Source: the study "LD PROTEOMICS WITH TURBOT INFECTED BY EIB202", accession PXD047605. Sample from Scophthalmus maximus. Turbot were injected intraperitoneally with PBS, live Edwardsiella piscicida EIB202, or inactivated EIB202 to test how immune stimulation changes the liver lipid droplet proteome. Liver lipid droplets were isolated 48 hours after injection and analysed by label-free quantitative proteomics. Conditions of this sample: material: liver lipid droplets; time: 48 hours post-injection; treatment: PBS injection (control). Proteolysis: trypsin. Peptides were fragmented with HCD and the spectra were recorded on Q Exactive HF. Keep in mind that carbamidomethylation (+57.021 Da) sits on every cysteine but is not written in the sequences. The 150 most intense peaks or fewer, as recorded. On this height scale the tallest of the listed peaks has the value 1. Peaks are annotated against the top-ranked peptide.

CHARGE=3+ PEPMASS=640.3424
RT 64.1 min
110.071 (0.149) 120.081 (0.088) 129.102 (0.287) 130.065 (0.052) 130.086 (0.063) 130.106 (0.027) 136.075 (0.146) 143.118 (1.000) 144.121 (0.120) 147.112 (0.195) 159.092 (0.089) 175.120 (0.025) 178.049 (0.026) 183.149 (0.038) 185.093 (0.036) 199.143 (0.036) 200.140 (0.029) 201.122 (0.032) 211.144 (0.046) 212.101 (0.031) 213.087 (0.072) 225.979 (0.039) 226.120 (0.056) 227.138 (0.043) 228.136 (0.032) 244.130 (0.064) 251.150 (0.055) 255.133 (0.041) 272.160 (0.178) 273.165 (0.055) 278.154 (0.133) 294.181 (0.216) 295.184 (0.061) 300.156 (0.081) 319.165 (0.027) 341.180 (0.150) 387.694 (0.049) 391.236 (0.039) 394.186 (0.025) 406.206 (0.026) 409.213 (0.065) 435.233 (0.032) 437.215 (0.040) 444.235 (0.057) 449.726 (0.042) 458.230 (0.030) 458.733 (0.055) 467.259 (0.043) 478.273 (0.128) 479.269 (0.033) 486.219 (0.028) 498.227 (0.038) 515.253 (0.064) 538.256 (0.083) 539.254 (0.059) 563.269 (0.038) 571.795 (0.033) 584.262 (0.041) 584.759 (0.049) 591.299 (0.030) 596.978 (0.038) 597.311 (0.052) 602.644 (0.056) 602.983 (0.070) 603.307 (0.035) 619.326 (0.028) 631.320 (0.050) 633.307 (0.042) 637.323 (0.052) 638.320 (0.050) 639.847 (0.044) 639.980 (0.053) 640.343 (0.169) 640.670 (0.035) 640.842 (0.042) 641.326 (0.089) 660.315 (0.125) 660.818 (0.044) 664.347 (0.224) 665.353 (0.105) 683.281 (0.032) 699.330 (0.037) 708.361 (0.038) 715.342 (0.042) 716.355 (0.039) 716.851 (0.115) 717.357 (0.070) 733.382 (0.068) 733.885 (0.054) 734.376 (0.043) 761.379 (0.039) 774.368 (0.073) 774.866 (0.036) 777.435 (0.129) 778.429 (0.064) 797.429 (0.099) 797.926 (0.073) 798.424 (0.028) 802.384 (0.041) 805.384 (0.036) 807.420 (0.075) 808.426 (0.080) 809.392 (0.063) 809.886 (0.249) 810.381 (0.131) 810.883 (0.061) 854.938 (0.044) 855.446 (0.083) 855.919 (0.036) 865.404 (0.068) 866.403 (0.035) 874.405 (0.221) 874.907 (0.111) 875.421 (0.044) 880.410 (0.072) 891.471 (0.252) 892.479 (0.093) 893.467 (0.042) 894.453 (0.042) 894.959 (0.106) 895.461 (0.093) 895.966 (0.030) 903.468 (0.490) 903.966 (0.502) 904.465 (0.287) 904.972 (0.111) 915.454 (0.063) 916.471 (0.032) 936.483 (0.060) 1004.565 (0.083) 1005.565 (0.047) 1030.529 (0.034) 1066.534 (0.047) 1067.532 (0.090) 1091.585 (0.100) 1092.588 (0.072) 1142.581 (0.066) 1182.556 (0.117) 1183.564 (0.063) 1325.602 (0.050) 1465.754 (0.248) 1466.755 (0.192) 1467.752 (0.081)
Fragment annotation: 147.11 is y1 +K; 278.15 is y2 +M; 391.24 is y3 +I; 478.27 is y4 +S; 664.35 is y5 +W; 777.44 is y6 +L; 891.47 is y7 +N; 1004.57 is y8 +L; 1091.59 is y9 +S; 1465.75 is y12 +PNY; 733.38 is y12 2+; 797.43 is y13 2+ +K; 854.94 is y14 2+ +D; 903.47 is y15 2+ +P; 602.64 is y15 3+; 211.14 is b2 +IP; 915.45 is b8; 458.23 is b8 2+; 1142.58 is b10 +LN; 571.80 is b10 2+; 129.10 is y1-H2O; 130.09 is y1-NH3; 894.45 is y15-H2O 2+; 894.96 is y15-NH3 2+; 406.21 is b7-NH3 2+; 449.73 is b8-NH3 2+; 619.33 is b11-H2O 2+; 183.15 is a2; 640.34 is parent 3+; 341.18 is internal-PDK; 715.34 is internal-PDKPNY; 136.08 is Imm-Y; 159.09 is Imm-W; 130.11 is y1-H2O isotope; 602.98 is y15 3+ isotope; 665.35 is y5 isotope; 733.89 is y12 2+ isotope; 797.93 is y13 2+ isotope; 798.42 is y13 2+ 2nd isotope; 855.45 is y14 2+ isotope; 892.48 is y7 isotope; 895.46 is y15-NH3 2+ isotope; 895.97 is y15-NH3 2+ 2nd isotope; 903.97 is y15 2+ isotope; 904.47 is y15 2+ 2nd isotope; 904.97 is y15 2+ 3rd isotope; 1005.57 is y8 isotope; 1092.59 is y9 isotope; 1466.76 is y12 isotope; 1467.75 is y12 2nd isotope
Candidate: IPDKPNYSLNLWSIMK (0.99)
Modifications: none
Formula: C89H139N21O24S
Share of listed intensity explained: 46%
Bond coverage: 13 of 15
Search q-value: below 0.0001
Order taken from the database: P5-Y7